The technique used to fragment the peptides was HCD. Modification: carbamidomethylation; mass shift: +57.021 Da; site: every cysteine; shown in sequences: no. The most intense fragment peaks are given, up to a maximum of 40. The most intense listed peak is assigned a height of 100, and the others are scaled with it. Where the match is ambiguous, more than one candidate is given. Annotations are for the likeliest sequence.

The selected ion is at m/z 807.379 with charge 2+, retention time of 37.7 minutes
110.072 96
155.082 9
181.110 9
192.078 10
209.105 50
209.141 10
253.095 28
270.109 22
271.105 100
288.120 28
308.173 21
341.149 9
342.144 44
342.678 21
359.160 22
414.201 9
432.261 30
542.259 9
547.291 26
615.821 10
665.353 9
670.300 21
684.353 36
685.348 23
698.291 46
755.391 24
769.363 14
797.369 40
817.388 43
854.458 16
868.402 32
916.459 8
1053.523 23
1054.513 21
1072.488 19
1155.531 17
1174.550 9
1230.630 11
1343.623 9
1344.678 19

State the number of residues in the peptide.
It has 16 residues.

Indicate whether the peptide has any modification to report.
No modifications to list.

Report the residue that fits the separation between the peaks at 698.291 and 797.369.
The spacing of 99.078 matches valine (V), whose residue mass is 99.068.

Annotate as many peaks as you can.
y2 (271.105) | Imm-H (110.072) | AH internal (209.105) | b7 (698.291) | y3 (342.144) | y8 (817.388) | b8 (797.369) | b9 (868.402) | b3 (288.120) | y2-H2O (253.095) | y10 (1053.523) | b4 (359.160) | b3-H2O (270.109) | AHV internal (308.173) | a7 (670.300) | b11 (1072.488) | b12-H2O (1155.531) | AH-CO internal (181.110) | b2-H2O (155.082) | b14 (1343.623) | b4-H2O (341.149) | y5 (542.259) | y9 (916.459)

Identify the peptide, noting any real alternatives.
ATDAMAHVAGFTVAHD, confident